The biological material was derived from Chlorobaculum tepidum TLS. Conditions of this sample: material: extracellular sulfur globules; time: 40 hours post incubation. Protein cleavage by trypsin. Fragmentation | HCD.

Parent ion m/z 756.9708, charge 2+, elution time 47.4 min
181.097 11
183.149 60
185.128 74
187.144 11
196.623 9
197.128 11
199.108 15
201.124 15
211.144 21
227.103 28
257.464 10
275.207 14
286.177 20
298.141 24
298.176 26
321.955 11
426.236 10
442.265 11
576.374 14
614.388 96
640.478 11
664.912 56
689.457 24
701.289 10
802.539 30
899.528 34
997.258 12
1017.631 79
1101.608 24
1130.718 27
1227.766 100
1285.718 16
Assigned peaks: 275.207 = y2, 576.374 = y5, 689.457 = y6, 802.539 = y7, 1017.631 = y9, 1130.718 = y10, 1227.766 = y11, 614.388 = y11²⁺, 664.912 = y12²⁺, 185.128 = b2, 286.177 = b3, 181.097 = int. TP-H2O, 183.149 = int. PI-CO, 199.108 = int. TP, 201.124 = int. IS, 211.144 = int. PI, 298.176 = int. PIS, 426.236 = int. PISQ, 442.265 = int. ISQI
Rank 1: IATPISQIITSIKK
Posterior probability: 0.99
Mods: none
Theoretical neutral mass: 1511.9287 Da
Intensity explained: 77%
Bond coverage: 8 of 13
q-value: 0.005
Organism: Chlorobaculum tepidum
Cleavage: one end was not made by the enzyme